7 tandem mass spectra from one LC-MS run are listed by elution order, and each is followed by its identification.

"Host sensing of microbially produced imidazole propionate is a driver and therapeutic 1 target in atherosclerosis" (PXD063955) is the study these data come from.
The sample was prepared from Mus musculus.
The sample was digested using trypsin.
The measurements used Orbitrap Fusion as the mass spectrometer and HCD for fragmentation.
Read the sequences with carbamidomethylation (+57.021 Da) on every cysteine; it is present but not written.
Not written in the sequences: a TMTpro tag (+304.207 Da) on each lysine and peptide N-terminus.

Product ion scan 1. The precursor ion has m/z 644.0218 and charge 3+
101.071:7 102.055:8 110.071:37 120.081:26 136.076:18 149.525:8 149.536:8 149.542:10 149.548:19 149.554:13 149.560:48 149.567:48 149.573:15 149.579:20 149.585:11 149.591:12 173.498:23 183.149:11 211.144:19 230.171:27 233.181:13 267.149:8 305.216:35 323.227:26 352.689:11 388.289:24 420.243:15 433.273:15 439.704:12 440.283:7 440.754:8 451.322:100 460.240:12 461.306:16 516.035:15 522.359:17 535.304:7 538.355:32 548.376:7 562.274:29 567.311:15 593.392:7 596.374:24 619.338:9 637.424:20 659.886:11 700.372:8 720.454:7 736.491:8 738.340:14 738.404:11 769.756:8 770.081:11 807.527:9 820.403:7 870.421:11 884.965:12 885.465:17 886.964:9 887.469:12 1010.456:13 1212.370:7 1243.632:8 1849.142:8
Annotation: intact tag (305.216); y1 (451.322); y2 (538.355); y3 (637.424); y4 (736.491); b4 (738.340); y5 (807.527); b7 (1010.456)
Candidates:
1) SACDTGNLAVVSK [firm]
Mods: only the fixed ones
Monoisotopic mass: 1929.0487 Da
Precursor neutral mass: 1929.044 Da

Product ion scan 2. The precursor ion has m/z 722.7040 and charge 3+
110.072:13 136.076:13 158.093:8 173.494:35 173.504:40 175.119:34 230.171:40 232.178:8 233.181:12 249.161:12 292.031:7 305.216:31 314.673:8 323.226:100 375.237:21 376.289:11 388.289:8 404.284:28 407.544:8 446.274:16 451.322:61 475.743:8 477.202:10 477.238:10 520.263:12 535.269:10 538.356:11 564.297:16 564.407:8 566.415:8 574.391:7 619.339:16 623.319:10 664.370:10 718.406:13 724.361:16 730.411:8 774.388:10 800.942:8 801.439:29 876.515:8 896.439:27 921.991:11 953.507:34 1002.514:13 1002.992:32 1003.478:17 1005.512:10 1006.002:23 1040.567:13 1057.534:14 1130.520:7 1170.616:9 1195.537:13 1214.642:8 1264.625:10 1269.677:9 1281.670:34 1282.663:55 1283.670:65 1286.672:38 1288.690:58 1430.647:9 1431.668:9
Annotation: y1-NH3 (158.093); y1 (175.119); intact tag (305.216); y3 (375.237); y8-NH3 2+ (477.202); b3 (619.339); b9 2+ (664.370); b4 (718.406); y6 (724.361); y13 2+ (774.388); b13 2+ (896.439); y10 (1195.537); y12-NH3 (1431.668)
Candidates:
1) GQEVPRPQMDFSDLSR [good]
Mods: only the fixed ones
Monoisotopic mass: 2165.0860 Da
Precursor neutral mass: 2165.090 Da

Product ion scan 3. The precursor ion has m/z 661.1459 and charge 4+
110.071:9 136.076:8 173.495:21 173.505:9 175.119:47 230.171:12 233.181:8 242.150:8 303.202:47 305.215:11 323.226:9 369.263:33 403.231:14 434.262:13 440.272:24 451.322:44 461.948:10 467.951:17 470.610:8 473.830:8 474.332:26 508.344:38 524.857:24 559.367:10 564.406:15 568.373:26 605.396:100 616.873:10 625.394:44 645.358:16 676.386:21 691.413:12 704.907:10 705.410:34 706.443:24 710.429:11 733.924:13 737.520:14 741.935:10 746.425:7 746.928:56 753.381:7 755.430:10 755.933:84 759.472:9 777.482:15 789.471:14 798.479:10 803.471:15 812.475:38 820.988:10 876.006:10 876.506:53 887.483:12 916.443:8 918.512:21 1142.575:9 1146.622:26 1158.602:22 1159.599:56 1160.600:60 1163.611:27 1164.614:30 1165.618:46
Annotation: int(IQ) (242.150); y3 2+ (303.202); intact tag (305.215); b1 2+ (369.263); y1 (451.322); b3 2+ (474.332); y2 (508.344); b4 2+ (524.857); b5-H2O 2+ (559.367); b5 2+ (568.373); y3 (605.396); b6 2+ (625.394); b7 2+ (705.410); y4 (706.443); b1 (737.520); b8-H2O 2+ (746.928); b8 2+ (755.933); y5-H2O (759.472); y5 (777.482); b9-H2O 2+ (803.471); b9 2+ (812.475); b10 2+ (876.506)
Candidates:
1) KPLTSNCTIQIATPGK [firm]
Mods: only the fixed ones
Monoisotopic mass: 2640.5454 Da
Precursor neutral mass: 2640.554 Da
Likely interfering peptide: ELELELDR [z=2] - y1 (175.119); y3 (403.231); y5 (645.358); b3 (676.386); b4 (789.471); y7 (887.483); b5 (918.512); b7 (1146.622)

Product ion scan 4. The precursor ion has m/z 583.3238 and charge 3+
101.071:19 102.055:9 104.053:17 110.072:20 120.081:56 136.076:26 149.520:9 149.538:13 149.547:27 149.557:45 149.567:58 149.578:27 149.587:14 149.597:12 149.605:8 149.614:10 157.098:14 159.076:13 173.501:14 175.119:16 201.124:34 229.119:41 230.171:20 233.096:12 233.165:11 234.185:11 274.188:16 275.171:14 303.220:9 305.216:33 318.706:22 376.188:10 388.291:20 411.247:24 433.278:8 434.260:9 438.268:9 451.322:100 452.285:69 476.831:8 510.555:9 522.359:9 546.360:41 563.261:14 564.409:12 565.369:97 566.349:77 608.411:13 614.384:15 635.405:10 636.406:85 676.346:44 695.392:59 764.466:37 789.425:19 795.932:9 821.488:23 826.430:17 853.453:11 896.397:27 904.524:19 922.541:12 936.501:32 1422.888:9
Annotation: Imm-Q (101.071); Imm-E (102.055); Imm-M (104.053); Imm-F (120.081); int(GT) (159.076); int(TM) (233.096); intact tag (305.216); y1 (451.322); b1 (452.285); b2 (565.369); y2 (566.349); a3 (608.411); b3 (636.406); y3 (695.392); b4 (764.466); b5 (821.488); y4 (826.430); b6-H2O (904.524); b6 (922.541)
Candidates:
1) FLAQGTMEDK [firm]
Mods: only the fixed ones
Monoisotopic mass: 1746.9472 Da
Precursor neutral mass: 1746.950 Da

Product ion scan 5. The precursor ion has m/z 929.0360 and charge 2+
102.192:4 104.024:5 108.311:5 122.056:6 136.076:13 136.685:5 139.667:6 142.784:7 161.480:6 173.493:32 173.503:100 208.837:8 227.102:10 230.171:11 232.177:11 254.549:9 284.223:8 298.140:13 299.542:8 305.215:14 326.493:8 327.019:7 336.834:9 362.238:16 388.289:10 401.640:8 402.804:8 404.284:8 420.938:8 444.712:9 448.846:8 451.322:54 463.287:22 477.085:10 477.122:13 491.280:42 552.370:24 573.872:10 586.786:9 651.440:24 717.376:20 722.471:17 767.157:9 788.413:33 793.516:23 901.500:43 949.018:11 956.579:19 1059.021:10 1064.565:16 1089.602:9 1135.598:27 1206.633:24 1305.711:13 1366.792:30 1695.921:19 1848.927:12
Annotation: Imm-Y (136.076); int(EP) (227.102); int(PEA) (298.140); intact tag (305.215); b1 (362.238); y1 (451.322); a2 (463.287); b2 (491.280); y2 (552.370); y3 (651.440); b4 (717.376); y4 (722.471); b5 (788.413); y5 (793.516); b6 (901.500); y6 (956.579); b7 (1064.565); b8 (1135.598); b9 (1206.633); b10 (1305.711); y10 (1366.792)
Candidates:
1) GEPEALYAAVTK [firm]
Mods: only the fixed ones
Monoisotopic mass: 1856.0541 Da
Precursor neutral mass: 1856.057 Da

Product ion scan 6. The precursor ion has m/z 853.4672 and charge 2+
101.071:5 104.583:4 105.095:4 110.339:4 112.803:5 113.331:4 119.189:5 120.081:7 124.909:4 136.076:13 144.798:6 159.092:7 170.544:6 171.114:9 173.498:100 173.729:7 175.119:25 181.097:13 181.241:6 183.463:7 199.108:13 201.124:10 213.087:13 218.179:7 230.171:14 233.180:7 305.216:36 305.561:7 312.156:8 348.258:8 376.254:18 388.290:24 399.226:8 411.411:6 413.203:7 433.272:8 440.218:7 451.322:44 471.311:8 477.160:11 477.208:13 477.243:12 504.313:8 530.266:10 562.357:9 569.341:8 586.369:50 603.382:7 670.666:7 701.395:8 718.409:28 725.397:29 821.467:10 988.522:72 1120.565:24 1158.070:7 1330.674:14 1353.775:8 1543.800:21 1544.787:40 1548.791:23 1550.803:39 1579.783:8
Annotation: Imm-Q (101.071); Imm-W (159.092); y1 (175.119); intact tag (305.216); a1 (348.258); b1 (376.254); b2 (433.272); b3 (504.313); y5-NH3 (569.341); y5 (586.369); b4 (603.382); y6 (701.395); b5 (718.409); y8 (988.522); b8 (1120.565); y12 (1330.674)
Candidates:
1) AGAVDWTDQLGLR [firm]
Mods: only the fixed ones
Monoisotopic mass: 1704.9120 Da
Precursor neutral mass: 1704.920 Da

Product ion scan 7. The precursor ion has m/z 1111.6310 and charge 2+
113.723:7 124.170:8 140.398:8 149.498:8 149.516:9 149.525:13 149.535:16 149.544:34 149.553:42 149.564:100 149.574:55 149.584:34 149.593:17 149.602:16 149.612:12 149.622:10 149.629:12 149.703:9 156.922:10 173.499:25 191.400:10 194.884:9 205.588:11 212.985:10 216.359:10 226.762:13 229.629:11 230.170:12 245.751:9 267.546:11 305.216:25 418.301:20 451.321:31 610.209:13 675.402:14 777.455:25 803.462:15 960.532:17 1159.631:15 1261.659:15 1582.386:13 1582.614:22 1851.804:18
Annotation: intact tag (305.216); b1 (418.301); y1 (451.321); b3 (675.402); b4 (803.462); b7 (1159.631)
Candidates:
1) LQEQLQDLEELQK [good]
Mods: only the fixed ones
Monoisotopic mass: 2221.2451 Da
Precursor neutral mass: 2221.247 Da